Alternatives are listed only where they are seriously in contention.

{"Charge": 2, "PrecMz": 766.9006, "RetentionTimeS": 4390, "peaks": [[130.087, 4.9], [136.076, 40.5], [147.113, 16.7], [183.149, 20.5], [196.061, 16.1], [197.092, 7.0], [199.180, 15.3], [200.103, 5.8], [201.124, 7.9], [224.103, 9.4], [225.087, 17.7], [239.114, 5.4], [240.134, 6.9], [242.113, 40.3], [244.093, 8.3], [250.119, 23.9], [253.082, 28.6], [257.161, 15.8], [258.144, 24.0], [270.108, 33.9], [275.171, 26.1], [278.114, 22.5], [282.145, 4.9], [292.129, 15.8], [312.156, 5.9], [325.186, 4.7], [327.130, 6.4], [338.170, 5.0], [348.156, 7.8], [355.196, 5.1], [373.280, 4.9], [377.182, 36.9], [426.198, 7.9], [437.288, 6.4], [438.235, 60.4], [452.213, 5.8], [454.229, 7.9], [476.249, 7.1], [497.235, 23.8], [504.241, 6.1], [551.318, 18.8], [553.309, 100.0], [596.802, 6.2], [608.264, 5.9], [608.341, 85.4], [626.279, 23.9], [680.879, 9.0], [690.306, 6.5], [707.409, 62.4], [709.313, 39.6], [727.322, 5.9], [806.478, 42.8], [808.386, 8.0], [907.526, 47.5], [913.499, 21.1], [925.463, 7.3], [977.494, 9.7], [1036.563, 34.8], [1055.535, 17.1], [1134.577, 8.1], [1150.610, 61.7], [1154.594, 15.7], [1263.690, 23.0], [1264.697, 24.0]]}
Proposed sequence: (cam)-DPLNETVVGLYQK (80%); D(cam)PLNETVVGLYQK (10%)
These differ only in where the modification sits.
Fragment assignments, taking the likeliest candidate:
mz,ion
130.087,y1-NH3
136.076,imm. Y
147.113,y1
201.124,internal TV
242.113,a2
244.093,internal NE
257.161,y2-H2O
258.144,y2-NH3
270.108,b2
275.171,y2
292.129,internal YQ
325.186,internal PLN
355.196,a3
438.235,y3
454.229,internal PLNE
497.235,b4
551.318,y4
608.264,b5-H2O
608.341,y5
626.279,b5
680.879,y12++
707.409,y6
709.313,b6-H2O
727.322,b6
806.478,y7
808.386,b7-H2O
907.526,y8
925.463,b8
1036.563,y9
1150.610,y10
1263.690,y11
1264.697,y11 M+1

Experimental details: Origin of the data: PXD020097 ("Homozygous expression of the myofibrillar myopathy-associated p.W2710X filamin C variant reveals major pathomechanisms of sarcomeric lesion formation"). Sample origin: Mus musculus. Conditions of this sample: material: soleus muscle fiber sarcoplasm, laser-microdissected; extract: tryptic digest. The proteins had been digested by trypsin. Run on Q Exactive.